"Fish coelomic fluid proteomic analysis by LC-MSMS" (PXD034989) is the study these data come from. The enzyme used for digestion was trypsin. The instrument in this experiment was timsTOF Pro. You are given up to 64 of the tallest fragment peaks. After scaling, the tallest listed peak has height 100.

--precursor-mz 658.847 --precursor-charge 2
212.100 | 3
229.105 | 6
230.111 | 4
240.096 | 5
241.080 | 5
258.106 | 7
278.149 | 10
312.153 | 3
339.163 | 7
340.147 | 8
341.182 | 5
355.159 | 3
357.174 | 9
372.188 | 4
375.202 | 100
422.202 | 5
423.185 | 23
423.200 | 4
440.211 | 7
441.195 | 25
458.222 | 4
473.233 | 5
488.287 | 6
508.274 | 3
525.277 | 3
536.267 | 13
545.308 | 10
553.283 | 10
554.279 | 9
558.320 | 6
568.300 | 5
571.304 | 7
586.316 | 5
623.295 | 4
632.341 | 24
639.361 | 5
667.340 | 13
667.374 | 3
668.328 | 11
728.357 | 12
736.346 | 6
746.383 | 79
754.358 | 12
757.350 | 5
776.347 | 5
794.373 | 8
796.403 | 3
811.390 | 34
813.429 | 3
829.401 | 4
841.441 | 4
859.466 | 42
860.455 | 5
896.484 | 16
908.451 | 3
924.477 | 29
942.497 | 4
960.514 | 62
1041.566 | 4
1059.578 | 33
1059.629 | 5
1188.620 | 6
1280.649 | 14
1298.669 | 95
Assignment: QEVTLNSGIPMK
Certainty: 99%
Measured neutral mass: 1315.679 Da; Residues whose order the peaks leave open: M11-K12
Matched peaks: a2 230.111, b2-H2O 240.096, b2-NH3 241.080, b2 258.106, y2 278.149, b3-H2O 339.163, b3-NH3 340.147, b3 357.174, internal LNSG 372.188, y3 375.202, b4-H2O 440.211, b4-NH3 441.195, b4 458.222, y4 488.287, y5 545.308, b5-NH3 554.279, b5 571.304, y6 632.341, b6-H2O 667.340, b6-NH3 668.328, y7 746.383, b8-H2O 811.390, b8 829.401, y8 859.466, b9-H2O 924.477, y9 960.514, y10-H2O 1041.566, y10 1059.578, y11 1188.620